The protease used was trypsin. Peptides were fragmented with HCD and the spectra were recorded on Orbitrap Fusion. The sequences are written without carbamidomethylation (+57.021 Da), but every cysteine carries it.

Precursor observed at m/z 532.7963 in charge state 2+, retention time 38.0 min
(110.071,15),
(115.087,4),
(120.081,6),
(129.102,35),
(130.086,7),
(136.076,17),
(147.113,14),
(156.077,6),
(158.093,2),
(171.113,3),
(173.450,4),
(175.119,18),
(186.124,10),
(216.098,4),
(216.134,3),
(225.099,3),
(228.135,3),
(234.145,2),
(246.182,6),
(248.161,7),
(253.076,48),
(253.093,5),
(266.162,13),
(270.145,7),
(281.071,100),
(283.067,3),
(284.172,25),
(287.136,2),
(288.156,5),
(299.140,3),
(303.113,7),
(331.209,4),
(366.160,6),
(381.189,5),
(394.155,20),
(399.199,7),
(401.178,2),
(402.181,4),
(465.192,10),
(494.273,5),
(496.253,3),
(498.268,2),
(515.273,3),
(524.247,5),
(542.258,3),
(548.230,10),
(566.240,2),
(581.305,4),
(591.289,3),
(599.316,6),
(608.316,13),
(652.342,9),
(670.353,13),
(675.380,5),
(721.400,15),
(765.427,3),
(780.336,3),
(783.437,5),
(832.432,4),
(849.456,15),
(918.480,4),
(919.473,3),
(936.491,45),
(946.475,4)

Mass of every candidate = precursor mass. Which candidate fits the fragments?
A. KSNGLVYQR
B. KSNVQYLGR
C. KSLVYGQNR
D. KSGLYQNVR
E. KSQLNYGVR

E, that is, KSQLNYGVR.

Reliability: almost certain, 99%
Marked peaks: Y immonium 136.08, y1-NH3 158.09, y1 175.12, b2 216.13, y3 331.21, y4 494.27, y5-NH3 591.29, y5 608.32, y6 721.40, y7-NH3 832.43, y7 849.46, y8-H2O 918.48, y8-NH3 919.47, y8 936.49